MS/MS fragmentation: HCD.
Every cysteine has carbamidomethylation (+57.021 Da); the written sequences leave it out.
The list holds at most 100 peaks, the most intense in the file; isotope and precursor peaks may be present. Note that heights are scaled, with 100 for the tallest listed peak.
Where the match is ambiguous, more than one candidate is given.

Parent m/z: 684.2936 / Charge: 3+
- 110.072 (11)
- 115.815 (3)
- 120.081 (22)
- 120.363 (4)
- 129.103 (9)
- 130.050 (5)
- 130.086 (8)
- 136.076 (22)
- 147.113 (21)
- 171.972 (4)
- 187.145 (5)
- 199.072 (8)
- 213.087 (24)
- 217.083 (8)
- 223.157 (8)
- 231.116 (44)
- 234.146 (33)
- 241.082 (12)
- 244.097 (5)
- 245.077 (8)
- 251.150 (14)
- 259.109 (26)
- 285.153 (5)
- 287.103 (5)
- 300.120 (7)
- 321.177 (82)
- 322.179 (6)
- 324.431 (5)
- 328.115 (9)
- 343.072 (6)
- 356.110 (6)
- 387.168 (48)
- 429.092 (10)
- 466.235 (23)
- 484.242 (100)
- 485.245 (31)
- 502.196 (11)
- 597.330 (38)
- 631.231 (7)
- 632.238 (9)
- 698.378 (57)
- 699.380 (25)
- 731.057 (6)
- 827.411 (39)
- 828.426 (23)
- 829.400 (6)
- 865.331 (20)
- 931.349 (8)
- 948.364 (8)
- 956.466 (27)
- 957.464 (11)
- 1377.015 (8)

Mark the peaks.
147.113 y1, 234.146 y2, 321.177 y3, 484.242 y4, 597.330 y5, 698.378 y6, 827.411 y7, 956.466 y8, 865.331 b7, 129.103 y1-18, 130.086 y1-17, 466.235 y4-18, 259.109 b2-18, 387.168 b3-18, 502.196 b4-18, 631.231 b5-18, 948.364 b8-18, 199.072 internal TD-18, 217.083 internal TD, 245.077 internal DE, 120.081 F immonium, 136.076 Y immonium, 322.179 y3 M+1, 485.245 y4 M+1, 699.380 y6 M+1, 957.464 y8 M+1

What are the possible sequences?
EFQDETDTEEETLYSSK
Posterior probability: 0.99

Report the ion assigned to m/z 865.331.
m/z 865.331 represents b7, namely the first 7 residues (EFQDETD), charge 1+.

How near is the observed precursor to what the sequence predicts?
Calculated m/z: 684.2919; error: +2.5 ppm.

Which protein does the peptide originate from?
Carboxypeptidase D (CPD, O75976), residues 1363 to 1379.

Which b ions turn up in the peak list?
b7.